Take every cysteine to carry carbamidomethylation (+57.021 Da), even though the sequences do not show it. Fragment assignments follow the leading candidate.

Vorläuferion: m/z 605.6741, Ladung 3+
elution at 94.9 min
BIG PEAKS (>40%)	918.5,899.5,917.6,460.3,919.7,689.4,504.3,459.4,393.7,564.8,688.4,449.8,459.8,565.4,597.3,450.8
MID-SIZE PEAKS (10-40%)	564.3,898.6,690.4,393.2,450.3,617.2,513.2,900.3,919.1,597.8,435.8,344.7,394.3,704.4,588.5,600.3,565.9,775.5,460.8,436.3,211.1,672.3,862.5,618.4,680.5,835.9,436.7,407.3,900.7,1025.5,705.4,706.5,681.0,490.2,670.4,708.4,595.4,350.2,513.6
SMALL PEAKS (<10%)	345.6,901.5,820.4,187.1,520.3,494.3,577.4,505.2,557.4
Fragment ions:
mz,ion
407.3,y3+
520.3,y4+
820.4,y7+
917.6,y8+
459.4,y8++
564.8,y10++
617.2,b5+
688.4,b6+
344.7,b6++
393.2,b7++
898.6,b8+
449.8,b8++
436.3,b4-H2O+
670.4,b6-H2O+
618.4,b5+ isotope
Leading candidate: ERPAYAPLPNSVLFLK (99%)
Molecular formula: C86H135N21O22
Bonds covered: 7 of 15
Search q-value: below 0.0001
Precursor neutral mass: 1814.000 Da

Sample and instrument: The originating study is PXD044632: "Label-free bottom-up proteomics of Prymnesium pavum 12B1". The sample was taken from Prymnesium parvum. Sample details: strain: 12B1; material: lyophilized cell pellet; extract: tryptic peptides (urea/SDS lysate). Peptides were generated by digestion with trypsin. The fragmentation method was CID, and the measurements were made on Orbitrap Fusion. Expect fragment mass errors of up to 0.5 m/z.